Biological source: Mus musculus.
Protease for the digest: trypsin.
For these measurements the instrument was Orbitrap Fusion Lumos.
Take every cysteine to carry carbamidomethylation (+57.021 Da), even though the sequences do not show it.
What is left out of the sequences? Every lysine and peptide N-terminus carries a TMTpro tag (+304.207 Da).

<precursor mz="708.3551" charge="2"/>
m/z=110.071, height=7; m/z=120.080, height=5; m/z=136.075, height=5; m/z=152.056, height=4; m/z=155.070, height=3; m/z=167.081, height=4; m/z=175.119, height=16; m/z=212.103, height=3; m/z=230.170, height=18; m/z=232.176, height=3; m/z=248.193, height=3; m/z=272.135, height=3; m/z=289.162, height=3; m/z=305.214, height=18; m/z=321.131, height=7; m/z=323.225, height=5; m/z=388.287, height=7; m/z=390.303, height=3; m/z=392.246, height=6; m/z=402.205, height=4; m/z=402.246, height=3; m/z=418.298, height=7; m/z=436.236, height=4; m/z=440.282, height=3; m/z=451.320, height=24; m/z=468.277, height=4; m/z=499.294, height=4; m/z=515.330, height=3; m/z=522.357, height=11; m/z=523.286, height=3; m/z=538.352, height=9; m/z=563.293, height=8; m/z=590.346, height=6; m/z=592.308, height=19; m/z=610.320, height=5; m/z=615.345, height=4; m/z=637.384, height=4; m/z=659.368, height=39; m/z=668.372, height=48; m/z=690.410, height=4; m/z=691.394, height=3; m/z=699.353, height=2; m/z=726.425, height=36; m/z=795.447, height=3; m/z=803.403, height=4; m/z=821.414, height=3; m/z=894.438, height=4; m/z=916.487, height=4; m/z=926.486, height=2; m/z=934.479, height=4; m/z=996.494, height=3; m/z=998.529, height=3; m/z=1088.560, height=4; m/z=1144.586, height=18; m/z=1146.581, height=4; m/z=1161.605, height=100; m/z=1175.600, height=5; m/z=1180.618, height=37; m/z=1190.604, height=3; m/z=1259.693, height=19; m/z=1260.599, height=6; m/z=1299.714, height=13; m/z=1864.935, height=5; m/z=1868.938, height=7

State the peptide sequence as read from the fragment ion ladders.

The precursor ion at m/z 708.3551 carries charge 2+, so its neutral mass is 1414.696 Da.

y series, C-terminal residue first, counted from water plus a proton (19.018):
y1 175.119: +156.101 = R
y2 289.162: +114.043 = N
y3 402.246: +113.084 = L/I
y4 515.330: +113.084 = L/I
y6 726.425: +211.095 = a gap (could be N + P, in either order)
Gap from the last y ion to MH+: 689.28 = an unresolved gap

The b ions, taken from the N-terminus, build up from a proton (1.007):
b1 392.246: +391.239 = S with the terminal +304.21
b2 523.286: +131.040 = M

b 523.286 plus y 726.425 differs from the neutral mass plus two protons by 167.00 = S(+79.97)

Result: SMS[+79.9663][211.095]LLNR, incomplete where a mass is shown. I and L are not distinguished.

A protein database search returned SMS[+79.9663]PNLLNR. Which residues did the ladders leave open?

211.095: PN, 211.096 by calculation
Peptide mass: 1414.696 Da (calculated).

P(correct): 99%
Labelled peaks: 175.119 is y1, 289.162 is y2, 402.246 is y3, 515.330 is y4, 726.425 is y6, 392.246 is b1, 523.286 is b2, 272.135 is y2-17, 795.447 is y7-98, 926.486 is y8-98, 592.308 is b3-98, 803.403 is b5-98, 916.487 is b6-98, 659.368 is p-98^2, 699.353 is p-18^2, 305.214 is cleaved tag